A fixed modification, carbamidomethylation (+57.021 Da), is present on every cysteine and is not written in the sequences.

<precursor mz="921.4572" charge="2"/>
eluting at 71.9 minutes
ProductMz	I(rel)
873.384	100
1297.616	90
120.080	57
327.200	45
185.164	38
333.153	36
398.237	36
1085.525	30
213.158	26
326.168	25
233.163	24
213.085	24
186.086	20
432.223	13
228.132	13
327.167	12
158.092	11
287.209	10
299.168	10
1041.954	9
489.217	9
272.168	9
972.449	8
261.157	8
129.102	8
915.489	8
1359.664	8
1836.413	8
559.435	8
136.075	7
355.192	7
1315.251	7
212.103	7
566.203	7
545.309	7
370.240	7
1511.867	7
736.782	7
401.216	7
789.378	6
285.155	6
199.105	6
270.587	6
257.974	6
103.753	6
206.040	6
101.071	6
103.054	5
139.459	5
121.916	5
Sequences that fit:
- VINAFPDLVPGTEGCPR (very strong, 99%)
Calculated mass: 1840.9142 Da; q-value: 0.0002; From protein: Small ribosomal subunit biogenesis GTPase RsgA (rsgA, Q9K4A8); Location: 280-296; Organism: Streptomyces coelicolor; Stretches of unproven order: V1-I2, P6-D7, P10-E13, G14-C15, P16-R17
Annotation: 120.080 (F immonium) | 158.092 (y1-NH3) | 185.164 (a2) | 186.086 (internal NA) | 213.085 (internal PD) | 213.158 (b2) | 228.132 (internal IN) | 272.168 (y2) | 299.168 (internal INA) | 326.168 (internal PDL) | 327.200 (b3) | 333.153 (internal NAF) | 355.192 (internal VPGT) | 370.240 (a4) | 398.237 (b4) | 489.217 (y4) | 545.309 (b5) | 873.384 (y8) | 972.449 (y9) | 1085.525 (y10) | 1297.616 (y12)

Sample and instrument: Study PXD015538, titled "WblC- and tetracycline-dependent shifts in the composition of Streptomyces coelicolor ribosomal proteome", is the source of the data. The sample is from Streptomyces coelicolor A3(2). The study tests whether the antibiotic-responsive transcription factor WblC (WhiB7) changes the protein composition of ribosomes during tetracycline stress in Streptomyces coelicolor. 70S ribosome fractions from untreated wild type, tetracycline-treated wild type and tetracycline-treated ΔwblC cells were compared by label-free quantitative proteomics. Sample details: strain: A3(2); material: 70S ribosome fraction; genotype: wild type; treatment: untreated. Digested with trypsin. Setup: Q Exactive, HCD.